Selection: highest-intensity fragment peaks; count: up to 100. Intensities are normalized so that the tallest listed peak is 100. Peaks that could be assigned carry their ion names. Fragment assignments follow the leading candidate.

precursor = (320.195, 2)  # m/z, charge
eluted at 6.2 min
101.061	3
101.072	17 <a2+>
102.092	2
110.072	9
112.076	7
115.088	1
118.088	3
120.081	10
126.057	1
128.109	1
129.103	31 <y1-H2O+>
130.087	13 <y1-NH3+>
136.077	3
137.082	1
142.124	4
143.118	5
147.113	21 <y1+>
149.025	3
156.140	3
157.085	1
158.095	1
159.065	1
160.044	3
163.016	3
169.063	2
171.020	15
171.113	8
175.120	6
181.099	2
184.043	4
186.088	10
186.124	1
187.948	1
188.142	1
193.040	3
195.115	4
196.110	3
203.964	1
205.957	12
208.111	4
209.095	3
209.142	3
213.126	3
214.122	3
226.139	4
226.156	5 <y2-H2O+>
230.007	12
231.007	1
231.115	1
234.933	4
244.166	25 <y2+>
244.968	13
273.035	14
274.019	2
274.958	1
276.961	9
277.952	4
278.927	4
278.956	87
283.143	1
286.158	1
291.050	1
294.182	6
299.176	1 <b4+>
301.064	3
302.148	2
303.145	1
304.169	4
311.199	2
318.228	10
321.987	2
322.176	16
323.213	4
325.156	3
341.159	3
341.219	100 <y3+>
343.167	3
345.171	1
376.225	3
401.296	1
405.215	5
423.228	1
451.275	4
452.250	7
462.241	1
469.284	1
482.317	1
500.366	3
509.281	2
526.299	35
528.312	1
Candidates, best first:
1) AGLGPPK, uncertain
Precursor neutral mass: 638.375 Da

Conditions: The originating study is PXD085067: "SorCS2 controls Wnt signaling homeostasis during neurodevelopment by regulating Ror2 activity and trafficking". Origin (species): Mus musculus. The study asks which proteins interact with the noncanonical Wnt receptor Ror2, and how this changes after Wnt5a stimulation, to find regulators of Wnt signaling homeostasis in neurodevelopment. Ror2 was immunoprecipitated from mouse material treated with vehicle or Wnt5a for 2 h, with IgG immunoprecipitation as control. Each gel lane was split into two MS runs. Conditions of this sample: extract: Ror2 immunoprecipitation; treatment: vehicle; method: nanoLC-MS/MS, Q Exactive, data-dependent HCD. The peptides result from digestion with trypsin.